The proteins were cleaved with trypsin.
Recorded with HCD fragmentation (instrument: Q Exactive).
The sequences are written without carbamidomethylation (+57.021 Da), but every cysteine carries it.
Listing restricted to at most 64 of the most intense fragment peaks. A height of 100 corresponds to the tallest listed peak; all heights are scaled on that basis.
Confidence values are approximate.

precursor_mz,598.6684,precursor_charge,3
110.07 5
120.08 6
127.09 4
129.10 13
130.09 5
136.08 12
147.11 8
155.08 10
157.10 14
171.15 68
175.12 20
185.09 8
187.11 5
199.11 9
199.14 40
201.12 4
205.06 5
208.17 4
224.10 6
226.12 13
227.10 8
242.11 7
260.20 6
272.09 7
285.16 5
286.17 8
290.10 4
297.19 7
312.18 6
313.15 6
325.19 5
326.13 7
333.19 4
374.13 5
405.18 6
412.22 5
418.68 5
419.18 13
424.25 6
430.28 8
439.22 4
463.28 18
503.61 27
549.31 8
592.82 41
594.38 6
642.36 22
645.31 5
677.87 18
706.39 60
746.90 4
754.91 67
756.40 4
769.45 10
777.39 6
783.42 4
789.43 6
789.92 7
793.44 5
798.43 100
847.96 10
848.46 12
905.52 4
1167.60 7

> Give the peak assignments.
ion	m/z
y(1)	175.12
y(4)	430.28
y(7)	769.45
y(8)++	463.28
y(10)++	549.31
y(11)++	592.82
y(12)++	642.36
y(13)++	677.87
y(14)++	706.39
y(15)++	754.91
y(15)+++	503.61
y(16)++	798.43
y(17)++	847.96
b(2)	199.14
b(3)	286.17
y(16)-H2O++	789.43
y(16)-NH3++	789.92
a(2)	171.15
internal-PG-CO	127.09
internal-PG	155.08
internal-SP-CO	157.10
internal-SP	185.09
internal-VS	187.11
internal-SPG-H2O	224.10
internal-PGA	226.12
internal-SPG	242.11
internal-SPGA	313.15
internal-PGAV	325.19
internal-PGAVS	412.22
y(17)++ isotope	848.46

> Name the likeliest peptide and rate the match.
VVSPGAVSGDRPLELAAR (secure, 99%)